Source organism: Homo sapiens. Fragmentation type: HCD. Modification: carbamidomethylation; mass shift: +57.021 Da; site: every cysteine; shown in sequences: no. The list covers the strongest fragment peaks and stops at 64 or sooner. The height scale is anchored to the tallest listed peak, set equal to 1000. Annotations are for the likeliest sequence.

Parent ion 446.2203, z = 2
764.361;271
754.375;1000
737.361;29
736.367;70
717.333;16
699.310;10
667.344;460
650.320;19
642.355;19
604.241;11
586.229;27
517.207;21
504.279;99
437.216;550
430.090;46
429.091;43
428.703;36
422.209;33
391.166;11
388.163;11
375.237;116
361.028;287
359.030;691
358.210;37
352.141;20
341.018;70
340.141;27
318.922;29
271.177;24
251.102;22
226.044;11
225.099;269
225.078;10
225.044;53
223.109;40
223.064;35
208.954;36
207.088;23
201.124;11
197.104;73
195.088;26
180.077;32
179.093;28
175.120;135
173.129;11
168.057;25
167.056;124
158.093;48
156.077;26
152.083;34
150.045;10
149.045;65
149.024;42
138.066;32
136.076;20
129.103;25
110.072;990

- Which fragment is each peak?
  * 175.120 = y1 +R
* 375.237 = y3 +SL
* 504.279 = y4 +E
* 667.344 = y5 +Y
* 754.375 = y6 +S
* 225.099 = b2 +HS
* 388.163 = b3 +Y
* 517.207 = b4 +E
* 604.241 = b5 +S
* 158.093 = y1-NH3
* 271.177 = y2-NH3
* 358.210 = y3-NH3
* 650.320 = y5-NH3
* 736.367 = y6-H2O
* 207.088 = b2-H2O
* 586.229 = b5-H2O
* 699.310 = b6-H2O
* 197.104 = a2
* 437.216 = p-H2O^2+
* 173.129 = internal SL-CO
* 201.124 = internal SL
* 223.109 = internal SY-CO
* 251.102 = internal SY
* 110.072 = H immonium
* 136.076 = Y immonium

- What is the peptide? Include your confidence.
  HSYESLR
Certainty: 0.99

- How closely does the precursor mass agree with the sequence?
  The m/z calculates to 446.2196, so the error is +1.6 ppm.

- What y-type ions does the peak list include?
  y1, y3, y4, y5 and y6.

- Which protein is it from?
  Delta(3,5)-Delta(2,4)-dienoyl-CoA isomerase, mitochondrial (ECH1, Q13011), residues 53 to 59.